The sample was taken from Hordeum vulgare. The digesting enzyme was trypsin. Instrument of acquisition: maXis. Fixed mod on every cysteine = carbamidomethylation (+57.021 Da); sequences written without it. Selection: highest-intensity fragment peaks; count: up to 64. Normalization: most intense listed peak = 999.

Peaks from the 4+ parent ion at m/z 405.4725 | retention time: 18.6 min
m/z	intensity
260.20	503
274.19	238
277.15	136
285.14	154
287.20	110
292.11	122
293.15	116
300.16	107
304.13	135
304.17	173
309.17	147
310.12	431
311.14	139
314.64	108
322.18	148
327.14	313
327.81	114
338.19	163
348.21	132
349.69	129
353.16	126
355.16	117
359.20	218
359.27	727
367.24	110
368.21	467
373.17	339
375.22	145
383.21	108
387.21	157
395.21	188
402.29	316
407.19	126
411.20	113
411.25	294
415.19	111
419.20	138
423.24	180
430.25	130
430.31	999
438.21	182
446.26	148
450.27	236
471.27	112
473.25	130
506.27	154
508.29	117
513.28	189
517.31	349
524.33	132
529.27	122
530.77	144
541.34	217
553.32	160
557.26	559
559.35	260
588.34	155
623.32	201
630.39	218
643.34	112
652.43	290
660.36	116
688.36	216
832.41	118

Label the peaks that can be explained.
- 260.20: y2
- 359.27: y3
- 430.31: y4
- 559.35: y5
- 310.12: b3
- 438.21: b4
- 688.36: b6
- 832.41: b8
- 473.25: b9++
- 530.77: b10++
- 541.34: y5-H2O
- 292.11: b3-H2O
- 557.26: b5-H2O
- 660.36: a6
- 300.16: int. EAV
- 373.17: int. SGLD
- 395.21: int. HLSG
- 415.19: int. GLDE

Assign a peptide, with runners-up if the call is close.
DGHKHLSGLDEAVLK
Confidence: very high, 99%

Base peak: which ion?
The ion at m/z 430.31 is y4, corresponding to the last 4 residues (AVLK), charge 1+.

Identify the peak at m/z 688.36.
m/z 688.36 is labelled b6, which refers to the first 6 residues (DGHKHL), charge 1+.

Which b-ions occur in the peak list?
b3, b4, b6, b8, b9 and b10.